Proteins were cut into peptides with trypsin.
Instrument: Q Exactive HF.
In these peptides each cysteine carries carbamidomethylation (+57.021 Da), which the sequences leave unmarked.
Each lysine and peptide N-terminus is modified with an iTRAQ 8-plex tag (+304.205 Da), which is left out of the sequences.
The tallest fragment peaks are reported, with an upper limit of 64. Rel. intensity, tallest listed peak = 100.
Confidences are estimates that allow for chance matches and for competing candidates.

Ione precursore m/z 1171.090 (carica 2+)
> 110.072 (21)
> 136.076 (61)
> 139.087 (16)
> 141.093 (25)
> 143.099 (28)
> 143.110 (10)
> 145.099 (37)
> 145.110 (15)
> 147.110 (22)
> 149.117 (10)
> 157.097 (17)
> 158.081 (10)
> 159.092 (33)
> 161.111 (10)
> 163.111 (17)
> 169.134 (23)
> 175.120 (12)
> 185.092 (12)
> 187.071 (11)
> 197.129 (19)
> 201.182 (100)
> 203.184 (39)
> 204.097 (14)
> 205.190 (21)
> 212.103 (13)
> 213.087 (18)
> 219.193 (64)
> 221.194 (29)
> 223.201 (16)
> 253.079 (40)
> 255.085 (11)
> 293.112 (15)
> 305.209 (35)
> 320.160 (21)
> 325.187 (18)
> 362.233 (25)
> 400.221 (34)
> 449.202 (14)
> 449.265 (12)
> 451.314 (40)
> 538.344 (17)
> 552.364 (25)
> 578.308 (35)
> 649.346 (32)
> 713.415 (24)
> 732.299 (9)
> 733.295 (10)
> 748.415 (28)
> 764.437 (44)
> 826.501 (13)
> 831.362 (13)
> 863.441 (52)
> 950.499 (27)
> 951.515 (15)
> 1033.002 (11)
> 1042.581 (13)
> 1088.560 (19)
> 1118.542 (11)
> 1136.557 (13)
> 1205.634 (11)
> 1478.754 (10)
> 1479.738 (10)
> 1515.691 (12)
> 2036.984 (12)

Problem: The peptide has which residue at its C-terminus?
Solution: It is phenylalanine (F).

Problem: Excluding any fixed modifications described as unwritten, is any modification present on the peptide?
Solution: None.

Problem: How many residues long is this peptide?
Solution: A total of 15 residues.

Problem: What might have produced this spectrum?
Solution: GSEAVDSWYSEIKDF
Estimated probability: 0.99

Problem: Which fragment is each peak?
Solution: [(136.076, "imm(Y)"), (863.441, "b6"), (578.308, "b3"), (159.092, "imm(W)"), (649.346, "b4"), (748.415, "b5"), (362.233, "b1"), (713.415, "y3"), (1088.560, "b14^2+"), (1042.581, "y6"), (826.501, "y4"), (1136.557, "b8"), (1515.691, "b11"), (449.265, "b2"), (1205.634, "y7"), (1118.542, "b8-H2O"), (1478.754, "y9")]

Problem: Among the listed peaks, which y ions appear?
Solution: y3, y4, y6, y7 and y9.

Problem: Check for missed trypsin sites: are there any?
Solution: n = 1; after K13.

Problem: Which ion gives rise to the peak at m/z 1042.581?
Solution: The identity of the m/z 1042.581 peak is y6: the last 6 residues (SEIKDF), charge 1+.